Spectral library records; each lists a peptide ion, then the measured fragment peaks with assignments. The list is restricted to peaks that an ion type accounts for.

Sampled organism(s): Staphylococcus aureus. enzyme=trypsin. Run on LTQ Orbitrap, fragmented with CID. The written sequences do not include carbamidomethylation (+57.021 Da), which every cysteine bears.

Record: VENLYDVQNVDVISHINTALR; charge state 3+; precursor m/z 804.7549
mz=343.162 int=57 <b3>
mz=428.251 int=45 <a4>
mz=456.247 int=77 <b4>
mz=512.799 int=17 <y9^2>
mz=562.334 int=16 <y10^2>
mz=591.313 int=16 <a5>
mz=602.283 int=32 <b5-NH3>
mz=619.309 int=62 <b5>
mz=619.846 int=28 <y11^2>
mz=669.381 int=20 <y12^2>
mz=716.326 int=13 <b6-H2O>
mz=717.311 int=19 <b6-NH3>
mz=726.403 int=101 <y13^2>
mz=728.719 int=45 <y19^3>
mz=729.053 int=75 <y19^3 M+1>
mz=734.336 int=31 <b6>
mz=781.425 int=16 <y14-H2O^2>
mz=781.920 int=74 <y14-NH3^2>
mz=790.432 int=197 <y14^2>
mz=816.378 int=35 <b7-NH3>
mz=833.404 int=33 <b7>
mz=839.966 int=166 <y15^2>
mz=888.971 int=17 <y16-NH3^2>
mz=897.479 int=568 <y16^2>
mz=911.504 int=24 <y8>
mz=944.440 int=11 <b8-NH3>
mz=961.470 int=19 <b8>
mz=970.005 int=14 <y17-H2O^2>
mz=970.500 int=29 <y17-NH3^2>
mz=979.011 int=999 <y17^2>
mz=1024.589 int=12 <y9>
mz=1035.553 int=154 <y18^2>
mz=1084.064 int=23 <y19-NH3^2>
mz=1092.574 int=366 <y19^2>
mz=1157.095 int=16 <y20^2>
mz=1238.687 int=12 <y11>
How sure: 99%

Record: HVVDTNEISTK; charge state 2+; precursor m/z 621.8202
mz=209.140 int=65 <a2>
mz=237.135 int=205 <b2>
mz=318.194 int=65 <b3-H2O>
mz=336.204 int=47 <b3>
mz=451.230 int=36 <b4>
mz=612.816 int=135 <precursor-H2O^2>
mz=792.410 int=63 <y7>
mz=795.366 int=75 <b7>
mz=907.437 int=155 <y8>
mz=1006.506 int=999 <y9>
mz=1105.574 int=87 <y10>
How sure: 99%